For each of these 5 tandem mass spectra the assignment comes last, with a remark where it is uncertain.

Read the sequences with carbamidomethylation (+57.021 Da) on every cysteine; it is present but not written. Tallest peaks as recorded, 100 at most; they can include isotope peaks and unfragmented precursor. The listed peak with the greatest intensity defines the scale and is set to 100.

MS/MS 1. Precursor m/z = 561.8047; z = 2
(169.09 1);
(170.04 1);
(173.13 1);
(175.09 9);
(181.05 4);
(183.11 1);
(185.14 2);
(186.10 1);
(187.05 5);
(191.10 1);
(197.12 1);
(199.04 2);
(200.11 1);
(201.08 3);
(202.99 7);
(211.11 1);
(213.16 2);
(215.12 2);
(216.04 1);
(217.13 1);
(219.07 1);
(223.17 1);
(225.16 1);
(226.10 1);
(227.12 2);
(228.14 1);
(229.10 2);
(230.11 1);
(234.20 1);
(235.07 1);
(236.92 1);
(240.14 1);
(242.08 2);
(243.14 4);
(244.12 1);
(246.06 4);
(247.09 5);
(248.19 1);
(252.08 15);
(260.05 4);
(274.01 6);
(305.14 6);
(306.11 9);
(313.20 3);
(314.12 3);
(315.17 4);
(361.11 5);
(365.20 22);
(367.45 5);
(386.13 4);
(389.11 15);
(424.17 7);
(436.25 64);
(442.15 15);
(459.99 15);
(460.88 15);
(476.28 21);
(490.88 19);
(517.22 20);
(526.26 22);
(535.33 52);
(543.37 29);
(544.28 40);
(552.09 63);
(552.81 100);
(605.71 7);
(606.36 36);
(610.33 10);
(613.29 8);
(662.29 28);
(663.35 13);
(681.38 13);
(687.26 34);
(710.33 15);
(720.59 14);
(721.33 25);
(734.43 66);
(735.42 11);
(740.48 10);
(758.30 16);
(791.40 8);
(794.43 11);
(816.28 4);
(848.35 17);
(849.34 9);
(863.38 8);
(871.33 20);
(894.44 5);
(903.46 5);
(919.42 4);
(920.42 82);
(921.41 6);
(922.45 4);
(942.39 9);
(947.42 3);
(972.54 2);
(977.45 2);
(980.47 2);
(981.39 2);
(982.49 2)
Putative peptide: AMGEQAVALAR[Label:13C(6)]
Confidence in the match: 0.99
Alternative assignments: none
Interpreted peaks: y1 (181.05); y2 (252.08); y3 (365.20); y4 (436.25); y5 (535.33); y6 (606.36); y7 (734.43); y8 (863.38); y9 (920.42); y10 2+ (526.26); b2 (202.99); b3 (260.05); b4 (389.11); b5 (517.22); b7 (687.26); b8 (758.30); b9 (871.33); b10 (942.39); y9-NH3 (903.46); b2-H2O (185.14); a2 (175.09); a4 (361.11); p-H2O 2+ (552.81); y7 isotope (735.42); y9 isotope (921.41)

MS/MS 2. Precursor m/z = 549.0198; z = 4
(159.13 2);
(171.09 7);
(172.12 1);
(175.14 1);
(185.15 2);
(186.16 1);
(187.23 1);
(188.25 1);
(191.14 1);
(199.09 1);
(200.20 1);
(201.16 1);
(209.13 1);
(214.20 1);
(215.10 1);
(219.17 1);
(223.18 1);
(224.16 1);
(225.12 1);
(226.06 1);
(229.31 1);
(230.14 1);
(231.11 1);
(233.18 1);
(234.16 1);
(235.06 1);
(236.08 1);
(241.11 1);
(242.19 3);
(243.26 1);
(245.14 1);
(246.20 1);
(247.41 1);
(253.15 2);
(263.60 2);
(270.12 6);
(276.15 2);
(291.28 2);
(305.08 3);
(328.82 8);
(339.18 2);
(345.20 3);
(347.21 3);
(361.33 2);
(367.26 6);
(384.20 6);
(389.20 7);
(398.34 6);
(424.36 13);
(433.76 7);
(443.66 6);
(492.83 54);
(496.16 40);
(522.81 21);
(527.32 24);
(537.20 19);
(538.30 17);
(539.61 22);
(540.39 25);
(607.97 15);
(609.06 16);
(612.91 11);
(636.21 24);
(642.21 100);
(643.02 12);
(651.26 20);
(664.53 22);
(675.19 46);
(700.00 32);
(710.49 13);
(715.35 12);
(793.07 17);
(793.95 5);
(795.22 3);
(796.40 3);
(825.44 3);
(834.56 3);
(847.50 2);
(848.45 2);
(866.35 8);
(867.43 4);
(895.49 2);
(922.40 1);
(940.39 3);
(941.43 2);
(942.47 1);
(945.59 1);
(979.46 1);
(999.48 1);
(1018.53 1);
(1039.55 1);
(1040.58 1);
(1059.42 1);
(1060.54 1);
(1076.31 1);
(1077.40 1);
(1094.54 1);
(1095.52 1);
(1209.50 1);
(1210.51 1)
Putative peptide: [Delta:H(2)C(2)]-SGVSDHWALDDHHALHLTR
Confidence in the match: 0.85
Alternative assignments: none of these (prob. 0.15)
Interpreted peaks: y3 (389.20); y6 (710.49); y7 (847.50); y7 2+ (424.36); y8 2+ (492.83); y9 3+ (367.26); y10 2+ (607.97); y11 2+ (664.53); y12 2+ (700.00); y13 2+ (793.07); y16 3+ (642.21); y17 3+ (675.19); b2 (171.09); b3 (270.12); b6 (609.06); b6 2+ (305.08); b7 (795.22); b7 2+ (398.34); b8 (866.35); b8 2+ (433.76); b15 2+ (834.56); y16-H2O 3+ (636.21); b4-H2O (339.18); b15-H2O 2+ (825.44); a3 (242.19); b8 isotope (867.43)

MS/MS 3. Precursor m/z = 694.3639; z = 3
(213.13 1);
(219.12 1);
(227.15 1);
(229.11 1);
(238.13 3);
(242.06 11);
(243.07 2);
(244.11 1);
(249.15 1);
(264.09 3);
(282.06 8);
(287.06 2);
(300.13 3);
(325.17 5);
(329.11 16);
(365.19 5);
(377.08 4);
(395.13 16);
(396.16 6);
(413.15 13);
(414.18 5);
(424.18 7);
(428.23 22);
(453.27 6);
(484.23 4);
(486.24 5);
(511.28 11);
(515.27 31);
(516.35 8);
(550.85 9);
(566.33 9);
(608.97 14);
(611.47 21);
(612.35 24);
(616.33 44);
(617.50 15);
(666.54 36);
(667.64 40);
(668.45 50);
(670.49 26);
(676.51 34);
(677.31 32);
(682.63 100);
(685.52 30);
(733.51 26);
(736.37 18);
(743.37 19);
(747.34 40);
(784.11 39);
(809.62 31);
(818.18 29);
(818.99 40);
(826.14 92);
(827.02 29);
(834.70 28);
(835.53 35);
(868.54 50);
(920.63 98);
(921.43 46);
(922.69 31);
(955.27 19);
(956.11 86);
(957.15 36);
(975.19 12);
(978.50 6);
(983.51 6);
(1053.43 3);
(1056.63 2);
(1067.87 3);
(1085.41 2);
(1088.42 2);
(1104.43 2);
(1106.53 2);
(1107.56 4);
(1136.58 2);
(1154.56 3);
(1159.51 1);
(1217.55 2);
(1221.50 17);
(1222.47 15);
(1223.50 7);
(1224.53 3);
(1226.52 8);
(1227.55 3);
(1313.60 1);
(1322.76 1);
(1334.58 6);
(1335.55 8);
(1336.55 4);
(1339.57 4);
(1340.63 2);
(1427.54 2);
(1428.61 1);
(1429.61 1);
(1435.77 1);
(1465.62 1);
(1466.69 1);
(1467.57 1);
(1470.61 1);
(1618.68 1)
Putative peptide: DPSLPLLELQDIMTSVSGR[Label:13C(6)15N(4)]
Confidence in the match: 0.99
Alternative assignments: none
Interpreted peaks: y2 (242.06); y3 (329.11); y4 (428.23); y5 (515.27); y6 (616.33); y7 (747.34); y11 2+ (608.97); y15 2+ (834.70); y18 2+ (983.51); b2 (213.13); b3 (300.13); b4 (413.15); b7 (736.37); b9 (978.50); b10 (1106.53); b11 (1221.50); b11 2+ (611.47); b12 (1334.58); b12 2+ (667.64); b13 2+ (733.51); b14 2+ (784.11); b17 2+ (920.63); b3-H2O (282.06); b4-H2O (395.13); b4-H2O isotope (396.16); b4 isotope (414.18); y5 isotope (516.35); y6 isotope (617.50); b11 isotope (1222.47)

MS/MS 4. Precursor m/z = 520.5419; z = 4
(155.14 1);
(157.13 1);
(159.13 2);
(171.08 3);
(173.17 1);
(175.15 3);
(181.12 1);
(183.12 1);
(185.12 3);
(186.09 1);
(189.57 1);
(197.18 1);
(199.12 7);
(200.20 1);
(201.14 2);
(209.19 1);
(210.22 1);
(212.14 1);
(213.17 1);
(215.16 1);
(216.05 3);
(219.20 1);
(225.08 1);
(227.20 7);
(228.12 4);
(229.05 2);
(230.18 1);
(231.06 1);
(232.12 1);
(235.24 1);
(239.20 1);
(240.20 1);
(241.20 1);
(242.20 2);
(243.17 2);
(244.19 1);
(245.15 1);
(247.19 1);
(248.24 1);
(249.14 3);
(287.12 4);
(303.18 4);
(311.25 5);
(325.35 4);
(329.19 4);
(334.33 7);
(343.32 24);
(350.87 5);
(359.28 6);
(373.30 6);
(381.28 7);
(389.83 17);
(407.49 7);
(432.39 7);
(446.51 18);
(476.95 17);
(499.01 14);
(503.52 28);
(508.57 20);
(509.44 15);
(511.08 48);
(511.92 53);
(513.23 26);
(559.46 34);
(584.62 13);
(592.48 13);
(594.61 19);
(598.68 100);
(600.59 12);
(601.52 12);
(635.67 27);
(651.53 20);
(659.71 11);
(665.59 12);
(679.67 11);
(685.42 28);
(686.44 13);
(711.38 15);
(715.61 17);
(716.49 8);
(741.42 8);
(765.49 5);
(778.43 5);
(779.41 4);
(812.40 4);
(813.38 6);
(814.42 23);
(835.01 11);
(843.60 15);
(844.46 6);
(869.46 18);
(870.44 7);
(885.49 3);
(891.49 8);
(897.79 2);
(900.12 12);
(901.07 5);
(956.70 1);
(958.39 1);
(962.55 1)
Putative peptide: no reliable match

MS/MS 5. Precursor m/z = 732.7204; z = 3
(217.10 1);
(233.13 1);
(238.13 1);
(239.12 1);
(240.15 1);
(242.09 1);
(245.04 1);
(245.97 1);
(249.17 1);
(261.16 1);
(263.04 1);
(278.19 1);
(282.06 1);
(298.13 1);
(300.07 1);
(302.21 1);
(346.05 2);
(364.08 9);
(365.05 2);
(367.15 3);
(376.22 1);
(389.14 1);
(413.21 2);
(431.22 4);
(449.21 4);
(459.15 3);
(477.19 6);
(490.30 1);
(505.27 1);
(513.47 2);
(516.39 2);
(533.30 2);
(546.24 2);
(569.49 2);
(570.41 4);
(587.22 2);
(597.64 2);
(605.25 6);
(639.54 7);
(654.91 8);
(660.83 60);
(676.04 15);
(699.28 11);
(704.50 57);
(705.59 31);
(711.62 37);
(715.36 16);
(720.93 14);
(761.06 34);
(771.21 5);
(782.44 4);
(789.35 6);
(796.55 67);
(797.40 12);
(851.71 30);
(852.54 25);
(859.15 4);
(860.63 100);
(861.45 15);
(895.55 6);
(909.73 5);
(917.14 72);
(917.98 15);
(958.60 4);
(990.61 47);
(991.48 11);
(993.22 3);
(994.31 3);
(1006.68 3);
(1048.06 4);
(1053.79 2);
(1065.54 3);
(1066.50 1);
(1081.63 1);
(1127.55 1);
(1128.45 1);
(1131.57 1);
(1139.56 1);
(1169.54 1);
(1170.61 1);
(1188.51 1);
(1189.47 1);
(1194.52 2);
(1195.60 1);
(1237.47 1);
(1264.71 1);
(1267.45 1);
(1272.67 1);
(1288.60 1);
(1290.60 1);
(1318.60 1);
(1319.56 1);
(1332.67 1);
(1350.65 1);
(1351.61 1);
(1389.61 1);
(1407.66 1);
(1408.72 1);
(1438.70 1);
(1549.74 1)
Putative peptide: TDM[Oxidation]IQALGGVEGILEHTLFK[Label:13C(6)15N(2)]
Confidence in the match: 0.99
Alternative assignments: none
Interpreted peaks: y6 (782.44); y7 (895.55); y9 (1065.54); y9 2+ (533.30); y12 2+ (676.04); y13 2+ (704.50); y14 2+ (761.06); y15 2+ (796.55); y16 2+ (860.63); y17 2+ (917.14); y18 2+ (990.61); y18 3+ (660.83); y19 2+ (1048.06); b3 (364.08); b4 (477.19); b5 (605.25); b7 (789.35); y16-H2O 2+ (851.71); b3-H2O (346.05); b4-H2O (459.15); b5-H2O (587.22); a4 (449.21); b3 isotope (365.05); y9 isotope (1066.50)

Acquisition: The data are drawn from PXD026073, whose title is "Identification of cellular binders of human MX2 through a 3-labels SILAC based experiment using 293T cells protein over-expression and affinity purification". Organism of origin: Homo sapiens. The protein sample was treated with trypsin for digestion. The data come from LTQ Orbitrap Velos. Fragment masses are of low resolution, good to about 0.5 m/z.